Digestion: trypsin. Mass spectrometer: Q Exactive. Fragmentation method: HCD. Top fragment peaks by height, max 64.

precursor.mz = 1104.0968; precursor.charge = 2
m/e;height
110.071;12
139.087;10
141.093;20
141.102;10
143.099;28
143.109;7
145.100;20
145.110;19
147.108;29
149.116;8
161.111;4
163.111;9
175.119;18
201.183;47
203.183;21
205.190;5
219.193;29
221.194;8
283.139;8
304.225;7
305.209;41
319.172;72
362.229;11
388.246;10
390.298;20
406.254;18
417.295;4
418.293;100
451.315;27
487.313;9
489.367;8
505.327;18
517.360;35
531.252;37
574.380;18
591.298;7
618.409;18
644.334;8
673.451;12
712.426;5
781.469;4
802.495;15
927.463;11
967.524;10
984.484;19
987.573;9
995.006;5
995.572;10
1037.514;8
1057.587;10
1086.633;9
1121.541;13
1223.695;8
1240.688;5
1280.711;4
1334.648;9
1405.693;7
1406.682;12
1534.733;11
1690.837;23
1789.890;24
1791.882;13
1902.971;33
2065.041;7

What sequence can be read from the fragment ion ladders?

The neutral mass is 2206.179 Da for the 2+ precursor at m/z 1104.0968.

The y ions, taken from the C-terminus, build up from water plus a proton (19.018):
y1 175.119: +156.101 = R
y3 319.172: +144.053 = a gap that fits G + S (order open)
y5 531.252: +212.080 = a gap that fits D + P (order open)
y6 644.334: +113.082 = L/I
y8 927.463: +283.129 = a gap that fits P + W (order open)
y9 984.484: +57.021 = G
y10 1121.541: +137.057 = H
y 1334.648: +213.107 = a gap that fits G + R, or N + V (order open)
y 1405.693: +71.045 = A
y 1534.733: +129.040 = E
y 1690.837: +156.104 = a gap that fits R, or G + V (order open)
y 1789.890: +99.053 = V
Subtracting the last y ion from MH+: 417.30 = L/I with the terminal +304.21

b series, N-terminal end first, starting from the mass of a proton (1.007):
b1 418.293: +417.286 = L/I with the terminal +304.21
b2 517.360: +99.067 = V
b3 574.380: +57.020 = G
b4 673.451: +99.071 = V
b5 802.495: +129.044 = E
b 987.573: +185.078 = a gap that fits A + N, or G + Q (order open)
b 1086.633: +99.060 = V
b 1223.695: +137.062 = H
b 1280.711: +57.016 = G

b 987.573 plus y 1334.648 differs from the neutral mass plus two protons by 114.03 = a gap consistent with N, or G + G

Reading, N- to C-terminus: [+304.2054]-LVGVEA[gap 114.03]VHG[gap 283.129]L[gap 212.080][gap 144.053]R (unresolved stretches are given as masses). Leu and Ile weigh the same, so both are written L.

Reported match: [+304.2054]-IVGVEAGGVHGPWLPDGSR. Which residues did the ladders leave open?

The gap of 114.03 is GG, calculated 114.043.
The gap of 283.129 is PW, calculated 283.132.
The gap of 212.080 is PD, calculated 212.080.
The gap of 144.053 is GS, calculated 144.053.
The whole peptide comes to 2206.180 Da, against 2206.179 measured.

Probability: 99%
Marked peaks:
110.071	imm. H
175.119	y_1+
305.209	tag ion
319.172	y_3+
390.298	a_1+
418.293	b_1+
489.367	a_2+
517.360	b_2+
531.252	y_5+
574.380	b_3+
644.334	y_6+
673.451	b_4+
802.495	b_5+
927.463	y_8+
984.484	y_9+
987.573	b_8+
1086.633	b_9+
1121.541	y_10+
1223.695	b_10+
1280.711	b_11+
1334.648	y_13+
1405.693	y_14+
1534.733	y_15+
1690.837	y_17+
1789.890	y_18+